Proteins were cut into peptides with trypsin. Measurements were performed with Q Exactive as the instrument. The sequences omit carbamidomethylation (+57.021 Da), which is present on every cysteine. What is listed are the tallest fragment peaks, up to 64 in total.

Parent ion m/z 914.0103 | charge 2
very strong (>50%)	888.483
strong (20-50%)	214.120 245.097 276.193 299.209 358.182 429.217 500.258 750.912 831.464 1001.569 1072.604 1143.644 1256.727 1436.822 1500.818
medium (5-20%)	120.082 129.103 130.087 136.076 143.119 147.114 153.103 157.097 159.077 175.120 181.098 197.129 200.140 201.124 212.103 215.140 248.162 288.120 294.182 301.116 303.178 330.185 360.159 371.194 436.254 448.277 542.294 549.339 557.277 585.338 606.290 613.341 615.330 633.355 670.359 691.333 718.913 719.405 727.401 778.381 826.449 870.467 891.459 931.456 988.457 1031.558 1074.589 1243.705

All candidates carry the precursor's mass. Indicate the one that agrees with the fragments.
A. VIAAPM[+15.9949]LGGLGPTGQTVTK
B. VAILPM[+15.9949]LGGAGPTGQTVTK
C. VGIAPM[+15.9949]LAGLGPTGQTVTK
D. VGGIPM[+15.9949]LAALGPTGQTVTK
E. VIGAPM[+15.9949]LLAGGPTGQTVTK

Final answer: D, VGGIPM[+15.9949]LAALGPTGQTVTK. The counts of b and y ions that match are 8 for A, 6 for B, 9 for C, 15 for D and 6 for E.

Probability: 99%
Interpreted peaks: 888.483 (y9) | 1072.604 (y11) | 1001.569 (y10) | 245.097 (int PM[+15.9949]) | 750.912 (y15++) | 1143.644 (y12) | 831.464 (y8) | 358.182 (int IPM[+15.9949]) | 1436.822 (y15-CH4SO) | 214.120 (b3) | 1256.727 (y13) | 1500.818 (y15) | 429.217 (int PM[+15.9949]LA) | 500.258 (int PM[+15.9949]LAA) | 129.103 (a2) | 613.341 (int PM[+15.9949]LAAL) | 718.913 (y15-CH4SO++) | 248.162 (y2) | 147.114 (y1) | 448.277 (y4) | 633.355 (y6) | 870.467 (y9-H2O) | 826.449 (b9) | 201.124 (int TV) | 157.097 (b2) | 130.087 (y1-NH3) | 159.077 (int TG)